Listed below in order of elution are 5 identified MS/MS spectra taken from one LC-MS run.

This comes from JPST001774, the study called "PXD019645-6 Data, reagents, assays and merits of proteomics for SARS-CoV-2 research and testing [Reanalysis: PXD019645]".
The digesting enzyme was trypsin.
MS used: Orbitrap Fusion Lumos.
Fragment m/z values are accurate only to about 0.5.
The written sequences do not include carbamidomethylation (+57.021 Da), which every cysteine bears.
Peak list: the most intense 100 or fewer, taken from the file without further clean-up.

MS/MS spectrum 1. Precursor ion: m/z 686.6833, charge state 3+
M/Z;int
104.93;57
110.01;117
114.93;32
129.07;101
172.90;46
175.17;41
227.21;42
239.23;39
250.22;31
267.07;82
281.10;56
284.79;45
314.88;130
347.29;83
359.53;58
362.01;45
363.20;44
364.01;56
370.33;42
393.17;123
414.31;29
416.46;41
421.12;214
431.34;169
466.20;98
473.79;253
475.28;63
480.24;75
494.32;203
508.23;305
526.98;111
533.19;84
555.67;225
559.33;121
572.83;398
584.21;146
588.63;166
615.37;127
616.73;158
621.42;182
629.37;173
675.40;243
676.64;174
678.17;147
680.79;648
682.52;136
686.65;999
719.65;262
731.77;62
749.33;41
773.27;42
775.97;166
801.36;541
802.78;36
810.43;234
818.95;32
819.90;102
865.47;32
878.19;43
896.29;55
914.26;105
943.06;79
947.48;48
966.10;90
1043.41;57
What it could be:
* (pyro)-QGDHSLKEHELLEQQKR | firm, 99%
Calculated monoisotopic mass: 2057.0290 Da
Error: -0.5 ppm
Explained intensity: 41%
Explained peaks: 680.79 = prec-H2O 3+ | 801.36 = y6 | 572.83 = b10 2+ | 508.23 = b5 or b9 2+ | 719.65 = y11 2+ | 421.12 = b4 | 621.42 = b6 | 629.37 = b11 2+ | 431.34 = y3 | 775.97 = y12 2+ | 393.17 = a4 | 559.33 = y4 | 110.01 = immonium H | 819.90 = y13 2+ | 267.07 = b3-NH3 | 749.33 = b7 | 175.17 = y1 | 414.31 = y3-NH3

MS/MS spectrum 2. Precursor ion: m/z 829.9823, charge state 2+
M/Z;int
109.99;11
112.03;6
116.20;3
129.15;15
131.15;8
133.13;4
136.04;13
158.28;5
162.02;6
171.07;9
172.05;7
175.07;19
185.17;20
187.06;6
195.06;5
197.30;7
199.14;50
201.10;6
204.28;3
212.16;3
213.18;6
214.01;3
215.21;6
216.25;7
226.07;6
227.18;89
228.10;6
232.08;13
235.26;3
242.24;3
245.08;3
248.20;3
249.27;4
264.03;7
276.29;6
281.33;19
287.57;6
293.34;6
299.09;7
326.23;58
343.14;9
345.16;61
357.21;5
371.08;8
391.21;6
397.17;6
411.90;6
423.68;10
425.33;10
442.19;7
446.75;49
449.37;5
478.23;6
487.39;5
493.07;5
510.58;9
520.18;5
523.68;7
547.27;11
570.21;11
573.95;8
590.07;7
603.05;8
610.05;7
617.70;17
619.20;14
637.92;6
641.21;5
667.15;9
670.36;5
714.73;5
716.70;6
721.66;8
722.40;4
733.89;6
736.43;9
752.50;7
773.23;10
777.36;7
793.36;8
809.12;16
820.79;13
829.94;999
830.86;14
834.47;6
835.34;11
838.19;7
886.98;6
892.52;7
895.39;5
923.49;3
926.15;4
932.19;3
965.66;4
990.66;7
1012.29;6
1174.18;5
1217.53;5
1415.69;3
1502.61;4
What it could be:
* ILVVGGIDRVYEIGR | firm, 99%
Calculated monoisotopic mass: 1657.9515 Da
Error: -0.9 ppm
Explained intensity: 22%
Explained peaks: 227.18 = b2 | 345.16 = y3 | 326.23 = b3 | 199.14 = a2 | 446.75 = y7 2+ | 175.07 = y1 | 617.70 = y11 2+ | 619.20 = y5-H2O | 820.79 = prec-H2O 2+ | 136.04 = immonium Y | 232.08 = y2 | 425.33 = b4 | 736.43 = y6 | 892.52 = y7 | 1217.53 = y11-NH3 | 923.49 = b9 | 1415.69 = y13-NH3

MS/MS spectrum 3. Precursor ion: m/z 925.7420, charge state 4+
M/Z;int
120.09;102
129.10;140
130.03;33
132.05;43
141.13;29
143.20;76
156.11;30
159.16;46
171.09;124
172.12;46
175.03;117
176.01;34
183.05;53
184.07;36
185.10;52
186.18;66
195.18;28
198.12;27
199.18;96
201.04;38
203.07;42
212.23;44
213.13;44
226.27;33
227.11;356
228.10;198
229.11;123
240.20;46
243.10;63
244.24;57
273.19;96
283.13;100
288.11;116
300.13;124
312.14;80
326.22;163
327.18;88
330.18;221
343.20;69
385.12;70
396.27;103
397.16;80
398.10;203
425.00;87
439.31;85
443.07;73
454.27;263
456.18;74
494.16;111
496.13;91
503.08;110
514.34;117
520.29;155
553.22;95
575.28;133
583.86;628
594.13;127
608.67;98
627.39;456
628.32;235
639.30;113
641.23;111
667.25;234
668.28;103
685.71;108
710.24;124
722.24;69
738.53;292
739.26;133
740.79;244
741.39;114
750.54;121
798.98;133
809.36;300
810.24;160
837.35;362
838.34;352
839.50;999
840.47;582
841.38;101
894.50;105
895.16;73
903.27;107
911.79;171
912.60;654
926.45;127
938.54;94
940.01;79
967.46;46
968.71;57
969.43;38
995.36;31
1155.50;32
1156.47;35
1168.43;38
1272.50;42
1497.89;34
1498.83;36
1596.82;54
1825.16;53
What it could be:
* SRYLFAVTGNGLANQGNNPEVQVDTSKPDILILR | firm, 99%
Calculated monoisotopic mass: 3698.9380 Da
Error: +0.2 ppm
Explained intensity: 45%
Explained peaks: 839.50 = y7 | 583.86 = b11 2+ | 840.47 = y7 M+1 | 627.39 = y5 | 837.35 = b7 | 227.11 = b2-NH3 | 809.36 = a7 | 738.53 = b6 | 628.32 = y5 M+1 | 667.25 = b5 | 520.29 = b4 | 798.98 = y14 2+ | 175.03 = y1 | 514.34 = y4 | 288.11 = y2 | 639.30 = a5 | 503.08 = b4-NH3 | 685.71 = y12 2+ | 668.28 = b5 M+1 | 120.09 = immonium F | 938.54 = b8 | 1596.82 = y14 | 201.04 = y3 2+ | 1498.83 = y13 M+1 | 1497.89 = y13 | 1155.50 = y10 | 995.36 = b9

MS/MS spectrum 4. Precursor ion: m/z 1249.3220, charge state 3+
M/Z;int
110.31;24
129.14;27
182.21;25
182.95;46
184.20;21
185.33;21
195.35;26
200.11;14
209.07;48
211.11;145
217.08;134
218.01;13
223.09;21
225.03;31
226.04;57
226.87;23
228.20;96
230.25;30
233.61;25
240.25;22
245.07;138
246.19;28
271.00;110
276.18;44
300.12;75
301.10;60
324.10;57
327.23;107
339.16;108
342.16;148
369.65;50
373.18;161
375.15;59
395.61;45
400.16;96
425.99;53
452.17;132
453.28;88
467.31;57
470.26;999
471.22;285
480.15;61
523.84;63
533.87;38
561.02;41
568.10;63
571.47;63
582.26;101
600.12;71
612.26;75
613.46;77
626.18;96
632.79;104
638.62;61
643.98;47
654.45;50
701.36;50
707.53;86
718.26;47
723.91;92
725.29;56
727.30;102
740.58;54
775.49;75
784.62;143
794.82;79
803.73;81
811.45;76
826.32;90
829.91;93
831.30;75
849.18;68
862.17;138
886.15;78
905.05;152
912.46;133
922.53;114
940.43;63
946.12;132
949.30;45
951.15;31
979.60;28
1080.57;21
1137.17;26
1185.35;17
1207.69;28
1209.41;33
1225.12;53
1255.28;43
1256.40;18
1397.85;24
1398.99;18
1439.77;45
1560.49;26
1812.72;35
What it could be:
* KPLLESGTLGTKGNVQVVIPFLTESYSSSQDPPEK | good, 90%
Calculated monoisotopic mass: 3744.9462 Da
Error: -0.5 ppm
Explained intensity: 36%
Explained peaks: 470.26 = y4 | 471.22 = y4 M+1 | 373.18 = y3 | 784.62 = y14 2+ | 862.17 = b17 2+ | 452.17 = b4 or y4-H2O | 922.53 = b9-NH3 | 339.16 = b3 | 727.30 = b21 3+ | 826.32 = b8 | 707.53 = b7-H2O | 226.04 = b2 | 725.29 = b7 | 209.07 = b2-NH3 | 276.18 = y2 | 1207.69 = b12-H2O | 129.14 = y1-H2O | 1080.57 = b11-NH3

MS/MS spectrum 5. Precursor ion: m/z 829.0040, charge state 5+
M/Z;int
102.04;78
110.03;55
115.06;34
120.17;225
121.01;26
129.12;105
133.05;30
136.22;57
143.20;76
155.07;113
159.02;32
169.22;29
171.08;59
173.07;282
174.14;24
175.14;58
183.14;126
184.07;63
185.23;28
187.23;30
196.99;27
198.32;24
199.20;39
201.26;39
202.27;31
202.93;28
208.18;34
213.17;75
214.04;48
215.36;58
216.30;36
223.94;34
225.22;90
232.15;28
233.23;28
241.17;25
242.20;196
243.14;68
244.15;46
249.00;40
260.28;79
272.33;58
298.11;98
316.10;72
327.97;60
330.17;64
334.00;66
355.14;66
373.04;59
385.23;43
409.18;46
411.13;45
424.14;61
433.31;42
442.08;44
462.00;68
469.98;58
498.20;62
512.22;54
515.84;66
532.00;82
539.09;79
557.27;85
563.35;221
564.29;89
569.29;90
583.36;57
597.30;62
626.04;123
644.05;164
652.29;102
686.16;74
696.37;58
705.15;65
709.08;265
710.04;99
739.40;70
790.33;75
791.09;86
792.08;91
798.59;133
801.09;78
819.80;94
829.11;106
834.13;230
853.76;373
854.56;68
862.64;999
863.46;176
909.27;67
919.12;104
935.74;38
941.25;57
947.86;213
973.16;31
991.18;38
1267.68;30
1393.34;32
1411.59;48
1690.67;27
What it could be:
* EADGSDSLEGFVLCHSIAGGTGSGLGSYLLERLNDRYPK | good, 90%
Calculated monoisotopic mass: 4139.9858 Da
Error: -0.5 ppm
Explained intensity: 41%
Explained peaks: 862.64 = y14 2+ | 173.07 = a2 | 709.08 = y11 2+ | 834.13 = y13 2+ | 120.17 = immonium F | 563.35 = y4 | 947.86 = y16 2+ | 183.14 = b2-H2O | 129.12 = y1-H2O | 919.12 = y15 2+ | 652.29 = y10 2+ | 298.11 = b3-H2O | 564.29 = y4 M+1 | 557.27 = b6-H2O | 102.04 = a1 | 316.10 = b3 | 355.14 = b4-H2O | 373.04 = b4 | 136.22 = immonium Y | 110.03 = immonium H | 442.08 = b5-H2O | 201.26 = b2